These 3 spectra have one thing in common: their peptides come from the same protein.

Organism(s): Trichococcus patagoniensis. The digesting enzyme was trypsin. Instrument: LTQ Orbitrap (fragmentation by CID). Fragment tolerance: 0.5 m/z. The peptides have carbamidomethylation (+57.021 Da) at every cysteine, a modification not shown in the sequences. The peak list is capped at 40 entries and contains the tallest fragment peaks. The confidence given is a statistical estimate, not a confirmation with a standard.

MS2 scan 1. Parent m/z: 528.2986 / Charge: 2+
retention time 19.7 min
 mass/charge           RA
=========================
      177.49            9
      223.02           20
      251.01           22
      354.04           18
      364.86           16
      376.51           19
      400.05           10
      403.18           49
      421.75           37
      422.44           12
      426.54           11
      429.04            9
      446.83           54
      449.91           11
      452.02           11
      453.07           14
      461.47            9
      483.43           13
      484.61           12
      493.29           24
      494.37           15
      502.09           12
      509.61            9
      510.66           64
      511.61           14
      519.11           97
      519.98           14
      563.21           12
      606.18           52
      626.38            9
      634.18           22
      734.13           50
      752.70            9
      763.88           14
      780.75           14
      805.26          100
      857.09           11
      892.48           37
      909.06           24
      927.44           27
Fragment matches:
y4: 493.29
y5: 606.18
y6: 734.13
y7: 805.26
y7²⁺: 403.18
y8: 892.48
y8²⁺: 446.83
b2: 251.01
b4: 449.91
b5: 563.21
b6: 634.18
a2: 223.02
parent-H2O²⁺: 519.11
Peptide candidates:
1. YSAQLAFKK | near certain

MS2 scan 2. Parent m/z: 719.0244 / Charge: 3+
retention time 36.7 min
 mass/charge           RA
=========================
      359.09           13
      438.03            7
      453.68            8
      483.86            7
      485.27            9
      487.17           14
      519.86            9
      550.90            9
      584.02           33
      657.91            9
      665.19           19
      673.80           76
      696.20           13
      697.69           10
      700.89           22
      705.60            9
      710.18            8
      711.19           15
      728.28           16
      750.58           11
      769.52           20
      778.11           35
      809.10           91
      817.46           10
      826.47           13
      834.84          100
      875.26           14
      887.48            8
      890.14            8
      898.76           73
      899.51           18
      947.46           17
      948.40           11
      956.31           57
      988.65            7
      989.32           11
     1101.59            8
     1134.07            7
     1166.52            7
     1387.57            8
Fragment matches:
y3: 359.09
y4: 487.17
y6: 728.28
y7: 875.26
y7²⁺: 438.03
y8: 989.32
y11²⁺: 673.80
b6: 696.20
b7: 809.10
b8²⁺: 453.68
b10: 1166.52
b10²⁺: 584.02
b13²⁺: 778.11
b14²⁺: 834.84
b15²⁺: 898.76
b16²⁺: 956.31
y6-H2O: 710.18
y6-NH3: 711.19
y9-H2O²⁺: 550.90
b13-H2O²⁺: 769.52
b16-H2O²⁺: 947.46
y11-NH3²⁺ or y11-H2O²⁺: 665.19
Peptide candidates:
1. TNTHELIPMENFQIQDPK | near certain

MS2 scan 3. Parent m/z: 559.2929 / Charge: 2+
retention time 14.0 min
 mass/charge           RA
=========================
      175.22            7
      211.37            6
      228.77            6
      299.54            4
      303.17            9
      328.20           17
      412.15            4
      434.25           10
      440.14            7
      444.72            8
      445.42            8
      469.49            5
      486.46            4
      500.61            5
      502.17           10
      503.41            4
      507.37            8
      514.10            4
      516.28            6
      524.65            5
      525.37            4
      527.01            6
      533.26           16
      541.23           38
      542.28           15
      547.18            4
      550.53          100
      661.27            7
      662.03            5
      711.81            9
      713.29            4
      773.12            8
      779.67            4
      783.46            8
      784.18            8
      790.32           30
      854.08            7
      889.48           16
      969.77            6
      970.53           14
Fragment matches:
y1: 175.22
y2: 303.17
y3: 434.25
y4: 533.26
y5: 661.27
y6: 790.32
y7: 889.48
y7²⁺: 445.42
y8²⁺: 502.17
b3: 328.20
y4-NH3: 516.28
b4-NH3: 440.14
parent-H2O²⁺: 550.53
Peptide candidates:
1. NNVEQVMKR | near certain

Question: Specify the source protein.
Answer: 23S rRNA m(5)U-1939 methyltransferase (C8U37_10689, A0A2T5IMB5).

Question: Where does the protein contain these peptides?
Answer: YSAQLAFKK (96-104), NNVEQVMKR (105-113), TNTHELIPMENFQIQDPK (156-173).

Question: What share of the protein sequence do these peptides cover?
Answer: Coverage: 36 of 460 residues, 8%.